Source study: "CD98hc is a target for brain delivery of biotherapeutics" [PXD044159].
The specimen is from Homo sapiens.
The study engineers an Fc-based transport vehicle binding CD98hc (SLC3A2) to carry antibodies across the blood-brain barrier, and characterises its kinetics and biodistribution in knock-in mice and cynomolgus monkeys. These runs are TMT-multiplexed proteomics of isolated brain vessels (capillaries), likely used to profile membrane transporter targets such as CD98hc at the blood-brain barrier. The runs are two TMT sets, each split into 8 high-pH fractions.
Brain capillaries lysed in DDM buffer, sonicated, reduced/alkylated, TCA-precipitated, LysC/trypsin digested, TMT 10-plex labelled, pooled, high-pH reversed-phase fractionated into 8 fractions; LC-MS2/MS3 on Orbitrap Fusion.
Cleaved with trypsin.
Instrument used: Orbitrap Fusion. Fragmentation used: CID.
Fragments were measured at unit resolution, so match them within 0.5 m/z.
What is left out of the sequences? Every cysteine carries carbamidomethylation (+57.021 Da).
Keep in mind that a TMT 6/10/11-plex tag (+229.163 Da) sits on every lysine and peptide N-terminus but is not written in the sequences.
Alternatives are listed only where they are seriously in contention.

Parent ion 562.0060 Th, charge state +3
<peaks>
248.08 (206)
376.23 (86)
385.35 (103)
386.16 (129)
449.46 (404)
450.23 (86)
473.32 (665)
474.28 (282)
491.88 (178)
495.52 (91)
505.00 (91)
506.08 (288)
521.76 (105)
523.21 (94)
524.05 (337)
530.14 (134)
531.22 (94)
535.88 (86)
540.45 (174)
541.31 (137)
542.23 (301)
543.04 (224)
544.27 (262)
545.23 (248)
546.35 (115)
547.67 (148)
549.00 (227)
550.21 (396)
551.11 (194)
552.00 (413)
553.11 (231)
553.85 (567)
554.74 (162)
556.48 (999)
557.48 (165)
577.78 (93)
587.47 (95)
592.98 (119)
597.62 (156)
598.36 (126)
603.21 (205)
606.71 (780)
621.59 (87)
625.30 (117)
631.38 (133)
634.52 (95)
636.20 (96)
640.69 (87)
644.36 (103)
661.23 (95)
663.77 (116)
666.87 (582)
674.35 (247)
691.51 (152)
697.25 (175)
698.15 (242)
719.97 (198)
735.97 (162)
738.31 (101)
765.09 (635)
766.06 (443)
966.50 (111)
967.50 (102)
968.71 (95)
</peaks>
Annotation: 606.71 = b8^2 | 473.32 = y2 | 449.46 = b5^2 | 506.08 = b6^2 | 474.28 = y2+i | 674.35 = y4 | 386.16 = b1 | 385.35 = b4^2 or y5-H2O^2 | 587.47 = y3 | 376.23 = y1
Best match: RFHVQLSNPK
Chance of being right: 0.98
Close rivals: none close
Mass error: -1.4 ppm; Intensity explained: 22%; Cleavages seen: 6 of 9; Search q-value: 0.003; Protein: Integrin beta-4 (ITGB4, P16144); Location: 1078-1087